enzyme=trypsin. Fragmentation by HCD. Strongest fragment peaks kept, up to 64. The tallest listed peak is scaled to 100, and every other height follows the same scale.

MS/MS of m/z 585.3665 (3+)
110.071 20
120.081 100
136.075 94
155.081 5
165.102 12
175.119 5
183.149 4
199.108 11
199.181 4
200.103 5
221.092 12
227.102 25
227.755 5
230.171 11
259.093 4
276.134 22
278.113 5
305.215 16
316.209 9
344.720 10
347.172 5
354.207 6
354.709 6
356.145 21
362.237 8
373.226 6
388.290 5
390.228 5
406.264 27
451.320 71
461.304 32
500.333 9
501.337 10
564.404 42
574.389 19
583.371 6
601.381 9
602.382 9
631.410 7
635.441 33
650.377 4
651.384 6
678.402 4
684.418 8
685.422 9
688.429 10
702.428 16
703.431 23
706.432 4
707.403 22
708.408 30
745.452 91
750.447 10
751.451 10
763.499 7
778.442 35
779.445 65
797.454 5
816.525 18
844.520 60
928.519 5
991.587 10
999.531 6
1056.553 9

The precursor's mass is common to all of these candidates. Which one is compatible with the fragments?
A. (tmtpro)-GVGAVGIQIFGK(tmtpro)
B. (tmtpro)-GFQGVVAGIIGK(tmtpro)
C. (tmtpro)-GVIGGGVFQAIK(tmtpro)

C

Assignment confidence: 99%
Explained peaks: 451.320 is y1, 564.404 is y2, 635.441 is y3, 763.499 is y4, 362.237 is b1, 461.304 is b2, 574.389 is b3, 631.410 is b4, 688.429 is b5, 745.452 is b6, 844.520 is b7, 991.587 is b8, 816.525 is a7, 200.103 is int(QA), 276.134 is int(FQ), 347.172 is int(FQA), 120.081 is imm F, 305.215 is cleaved tag